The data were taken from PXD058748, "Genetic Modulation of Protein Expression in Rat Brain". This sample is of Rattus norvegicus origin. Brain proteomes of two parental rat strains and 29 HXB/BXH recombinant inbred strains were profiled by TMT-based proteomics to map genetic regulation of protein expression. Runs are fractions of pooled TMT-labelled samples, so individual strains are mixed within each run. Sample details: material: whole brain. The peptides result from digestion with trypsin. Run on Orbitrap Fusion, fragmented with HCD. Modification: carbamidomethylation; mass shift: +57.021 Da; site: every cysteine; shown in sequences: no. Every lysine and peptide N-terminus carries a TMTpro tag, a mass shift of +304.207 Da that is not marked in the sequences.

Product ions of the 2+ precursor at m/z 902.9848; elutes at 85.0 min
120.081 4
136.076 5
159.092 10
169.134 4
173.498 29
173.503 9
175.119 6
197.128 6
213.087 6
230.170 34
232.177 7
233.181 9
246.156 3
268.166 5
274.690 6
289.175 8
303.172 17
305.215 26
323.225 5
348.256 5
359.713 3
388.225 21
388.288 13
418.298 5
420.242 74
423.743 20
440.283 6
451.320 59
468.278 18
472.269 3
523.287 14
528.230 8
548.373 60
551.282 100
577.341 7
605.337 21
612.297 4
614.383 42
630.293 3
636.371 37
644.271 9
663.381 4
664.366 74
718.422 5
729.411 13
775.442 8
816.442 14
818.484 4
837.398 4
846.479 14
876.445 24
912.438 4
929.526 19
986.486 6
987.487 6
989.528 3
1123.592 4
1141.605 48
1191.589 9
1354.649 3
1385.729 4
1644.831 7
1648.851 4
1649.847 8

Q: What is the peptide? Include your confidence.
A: DMIPDLSDYK [very high, 99%]

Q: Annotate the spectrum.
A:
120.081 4 unassigned
136.076 5 imm. Y
159.092 10 unassigned
169.134 4 unassigned
173.498 29 unassigned
173.503 9 unassigned
175.119 6 unassigned
197.128 6 unassigned
213.087 6 PD internal
230.170 34 unassigned
232.177 7 unassigned
233.181 9 unassigned
246.156 3 unassigned
268.166 5 unassigned
274.690 6 unassigned
289.175 8 unassigned
303.172 17 unassigned
305.215 26 intact tag
323.225 5 unassigned
348.256 5 unassigned
359.713 3 unassigned
388.225 21 unassigned
388.288 13 unassigned
418.298 5 unassigned
420.242 74 b(1)
423.743 20 unassigned
440.283 6 unassigned
451.320 59 y(1)
468.278 18 unassigned
472.269 3 unassigned
523.287 14 a(2)
528.230 8 PDLSD internal
548.373 60 unassigned
551.282 100 b(2)
577.341 7 unassigned
605.337 21 unassigned
612.297 4 unassigned
614.383 42 y(2)
630.293 3 unassigned
636.371 37 a(3)
644.271 9 unassigned
663.381 4 unassigned
664.366 74 b(3)
718.422 5 unassigned
729.411 13 y(3)
775.442 8 unassigned
816.442 14 y(4)
818.484 4 unassigned
837.398 4 unassigned
846.479 14 unassigned
876.445 24 b(5)
912.438 4 unassigned
929.526 19 y(5)
986.486 6 unassigned
987.487 6 unassigned
989.528 3 b(6)
1123.592 4 y(7)-H2O
1141.605 48 y(7)
1191.589 9 b(8)
1354.649 3 b(9)
1385.729 4 y(9)
1644.831 7 unassigned
1648.851 4 unassigned
1649.847 8 unassigned

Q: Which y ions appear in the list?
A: y1, y2, y3, y4, y5, y7 and y9.